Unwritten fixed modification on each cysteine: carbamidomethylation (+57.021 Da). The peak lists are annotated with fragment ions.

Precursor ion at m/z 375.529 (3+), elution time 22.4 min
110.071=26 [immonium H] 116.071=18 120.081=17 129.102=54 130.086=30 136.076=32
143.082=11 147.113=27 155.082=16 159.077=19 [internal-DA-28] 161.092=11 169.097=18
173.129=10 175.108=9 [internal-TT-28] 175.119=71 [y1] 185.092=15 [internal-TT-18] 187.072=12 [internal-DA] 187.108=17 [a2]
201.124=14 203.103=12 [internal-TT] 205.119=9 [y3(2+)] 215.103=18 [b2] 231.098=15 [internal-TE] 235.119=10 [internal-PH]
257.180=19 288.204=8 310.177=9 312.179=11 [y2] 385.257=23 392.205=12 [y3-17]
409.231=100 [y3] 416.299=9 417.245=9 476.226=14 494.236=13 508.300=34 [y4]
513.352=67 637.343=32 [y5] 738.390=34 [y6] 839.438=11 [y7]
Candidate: VDATTEVPHR
Match probability: 0.99
Other candidates: n/a
Formula: C47H77N15O17; Bonds covered: 8 of 9; Residues the ladder does not order: V1-D2

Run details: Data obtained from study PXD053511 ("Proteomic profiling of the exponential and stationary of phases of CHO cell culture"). The sample was taken from Cricetulus griseus. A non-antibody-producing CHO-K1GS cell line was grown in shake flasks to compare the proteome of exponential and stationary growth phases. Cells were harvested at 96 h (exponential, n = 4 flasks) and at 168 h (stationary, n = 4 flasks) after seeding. Conditions of this sample: strain: CHO-K1GS (non-antibody producing); material: cell pellet; medium: CD FortiCHO with 4 mM L-glutamine; treatment: cycloheximide before harvest; dose: 100 µg/ml for 5 min; time: 96 h (exponential phase). Peptides were produced with trypsin as the protease. Acquisition details: instrument Orbitrap Eclipse, fragmentation HCD.